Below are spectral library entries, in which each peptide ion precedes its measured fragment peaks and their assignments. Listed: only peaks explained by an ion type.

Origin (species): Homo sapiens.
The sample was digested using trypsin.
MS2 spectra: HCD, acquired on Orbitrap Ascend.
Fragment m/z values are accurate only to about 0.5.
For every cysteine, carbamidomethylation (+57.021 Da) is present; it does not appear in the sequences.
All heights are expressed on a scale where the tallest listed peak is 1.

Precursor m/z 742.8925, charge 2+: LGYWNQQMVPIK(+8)
136.02 [0.566] imm. Y
155.11 [0.231] y1
159.11 [0.294] imm. W
334.16 [0.156] b3
347.15 [0.063] y3-H2O
365.25 [1.000] y3
446.23 [0.069] y4-H2O
464.28 [0.217] y4
492.35 [0.072] a4
502.28 [0.118] b4-H2O
520.16 [0.063] b4
595.37 [0.111] y5
634.29 [0.067] b5
706.44 [0.078] y6-NH3
723.51 [0.136] y6
745.36 [0.080] b6-NH3
834.53 [0.090] y7-NH3
851.53 [0.176] y7
948.55 [0.075] y8-NH3
965.55 [0.459] y8
1151.63 [0.261] y9
P(correct): 0.99

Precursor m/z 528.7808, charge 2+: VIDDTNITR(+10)
185.18 [0.354] y1 or a2
213.08 [0.050] b2
286.17 [0.020] y2
328.19 [0.015] b3
513.41 [0.041] y4
614.42 [0.223] y5
729.42 [0.184] y6
826.49 [0.049] y7-H2O
827.56 [0.015] y7-H2O iso1
844.50 [1.000] y7
957.52 [0.127] y8
P(correct): 0.99